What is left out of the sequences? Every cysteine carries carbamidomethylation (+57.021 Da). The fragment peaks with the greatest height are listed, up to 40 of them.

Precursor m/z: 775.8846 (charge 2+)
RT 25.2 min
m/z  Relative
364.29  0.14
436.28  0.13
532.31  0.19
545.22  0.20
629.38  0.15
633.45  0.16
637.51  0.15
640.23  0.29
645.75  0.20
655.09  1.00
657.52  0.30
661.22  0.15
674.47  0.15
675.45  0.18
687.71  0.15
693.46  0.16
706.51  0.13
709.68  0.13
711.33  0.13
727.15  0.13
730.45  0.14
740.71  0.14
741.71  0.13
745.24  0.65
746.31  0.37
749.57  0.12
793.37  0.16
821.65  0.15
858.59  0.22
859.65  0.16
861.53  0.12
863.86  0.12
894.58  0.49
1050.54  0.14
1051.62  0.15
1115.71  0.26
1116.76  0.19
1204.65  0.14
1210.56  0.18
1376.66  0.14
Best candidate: KLVCGVTSSSPACGK
Certainty: 99%
Precursor error: -3.0 ppm | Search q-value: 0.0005 | Protein match: Discs large 5, isoform A (Dlg5, Q9VKG8) | Position in protein: 464-478 | Species: Drosophila melanogaster
Peak assignments: 364.29 (y3), 532.31 (y5), 629.38 (a6), 655.09 (y13++), 657.52 (b6), 674.47 (b13++), 706.51 (y7), 793.37 (y8), 894.58 (y9), 1050.54 (y11), 1210.56 (y12)

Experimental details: Material from Drosophila melanogaster was analysed. S2 cells transfected with kinases, tagged TIM/PER and PRL-1 or PRL-1 dsRNA; copper induction, MG132 and cycloheximide; immunoprecipitation, SDS-PAGE band excision, in-gel digestion; LTQ Orbitrap Elite phosphosite identification (Proteome Discoverer msf results). Recorded for this sample: strain: S2; material: cells, immunoprecipitated gel band. Proteins were cut into peptides with trypsin. The mass spectrometer used was LTQ Orbitrap Elite, with CID as the fragmentation method. Fragment m/z values are accurate only to about 0.5.